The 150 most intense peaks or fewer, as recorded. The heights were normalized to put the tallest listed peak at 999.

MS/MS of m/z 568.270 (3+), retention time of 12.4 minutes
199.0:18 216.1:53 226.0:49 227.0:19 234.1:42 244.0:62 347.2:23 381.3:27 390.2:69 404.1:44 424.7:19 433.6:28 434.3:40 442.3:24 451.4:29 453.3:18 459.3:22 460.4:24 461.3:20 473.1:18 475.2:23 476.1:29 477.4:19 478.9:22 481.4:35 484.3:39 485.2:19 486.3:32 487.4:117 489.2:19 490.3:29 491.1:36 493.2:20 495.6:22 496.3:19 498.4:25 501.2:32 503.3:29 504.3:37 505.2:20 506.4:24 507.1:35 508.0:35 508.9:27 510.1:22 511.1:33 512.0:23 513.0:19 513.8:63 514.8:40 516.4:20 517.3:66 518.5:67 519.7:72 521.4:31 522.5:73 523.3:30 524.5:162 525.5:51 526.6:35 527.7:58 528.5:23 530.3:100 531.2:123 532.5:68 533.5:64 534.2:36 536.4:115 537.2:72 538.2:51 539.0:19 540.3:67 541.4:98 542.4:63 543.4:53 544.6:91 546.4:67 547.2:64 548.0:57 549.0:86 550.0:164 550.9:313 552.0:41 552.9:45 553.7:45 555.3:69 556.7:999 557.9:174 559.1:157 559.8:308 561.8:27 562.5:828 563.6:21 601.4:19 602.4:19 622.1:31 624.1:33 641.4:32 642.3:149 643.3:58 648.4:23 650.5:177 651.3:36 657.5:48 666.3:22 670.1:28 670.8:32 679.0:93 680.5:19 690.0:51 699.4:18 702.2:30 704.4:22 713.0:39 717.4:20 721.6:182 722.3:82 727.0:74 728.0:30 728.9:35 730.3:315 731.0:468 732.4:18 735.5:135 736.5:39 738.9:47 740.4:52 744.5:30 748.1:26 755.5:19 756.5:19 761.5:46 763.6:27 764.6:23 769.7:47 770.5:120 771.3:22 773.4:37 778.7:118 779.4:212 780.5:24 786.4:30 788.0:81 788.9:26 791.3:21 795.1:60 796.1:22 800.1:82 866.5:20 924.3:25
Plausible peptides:
1. NEC[Carbamidomethyl]GKTFSHSAHLSK, 99%
Elemental formula: C71H111N23O24S; Explained intensity: 28%; Bond coverage: 10 of 14; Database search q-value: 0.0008; Neutral mass: 1701.788 Da; Cleavage: one end was not made by the enzyme; Stretches of unproven order: G4-S8
Labelled peaks: 562.5 precursor-H2O 3+, 730.3 y13 2+, 779.4 y7, 721.6 y13-H2O 2+, 650.5 y12 2+, 642.3 y6, 735.5 b13 2+, 531.2 b9 2+, 778.7 b14 2+, 487.4 y13 3+, 530.3 y14 3+, 679.0 b12 2+, 549.0 y10-H2O 2+, 555.3 y5, 244.0 b2, 643.3 y6 13C, 404.1 b3, 484.3 y4, 924.3 b8, 780.5 y7 13C

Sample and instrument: How were the spectra acquired? On Orbitrap Fusion ETD, using CID. MS2 resolution: low (0.5 m/z tolerance). Origin: chemical peptide synthesis.